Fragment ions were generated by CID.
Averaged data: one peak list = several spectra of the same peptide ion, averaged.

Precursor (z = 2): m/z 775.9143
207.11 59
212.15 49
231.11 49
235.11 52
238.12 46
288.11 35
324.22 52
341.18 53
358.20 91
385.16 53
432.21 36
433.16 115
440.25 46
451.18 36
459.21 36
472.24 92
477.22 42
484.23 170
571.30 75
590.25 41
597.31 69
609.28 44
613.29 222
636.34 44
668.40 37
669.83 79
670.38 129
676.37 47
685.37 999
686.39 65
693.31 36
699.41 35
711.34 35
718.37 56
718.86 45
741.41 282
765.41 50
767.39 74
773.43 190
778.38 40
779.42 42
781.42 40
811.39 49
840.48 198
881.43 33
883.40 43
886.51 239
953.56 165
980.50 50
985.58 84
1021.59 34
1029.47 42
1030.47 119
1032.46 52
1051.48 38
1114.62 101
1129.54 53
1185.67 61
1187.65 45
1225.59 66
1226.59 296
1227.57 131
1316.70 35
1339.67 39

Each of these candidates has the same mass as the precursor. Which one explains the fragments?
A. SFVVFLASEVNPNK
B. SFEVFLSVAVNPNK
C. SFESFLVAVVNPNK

It is C, SFESFLVAVVNPNK. b and y ions matched in the spectrum: 6 for A, 8 for B and 14 for C.

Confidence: 99%
Peak assignments: {"y7": 741.41, "y8": 840.48, "y9": 953.56, "y6": 670.38, "b4-H2O": 433.16, "y4": 472.24, "y3": 358.20, "y5": 571.30, "parent-NH3++": 767.39, "a2": 207.11, "y3-NH3": 341.18, "b2": 235.11, "b9": 980.50, "y11": 1187.65, "b4": 451.18, "b6-H2O": 693.31, "y12": 1316.70, "b6": 711.34, "b8": 881.43}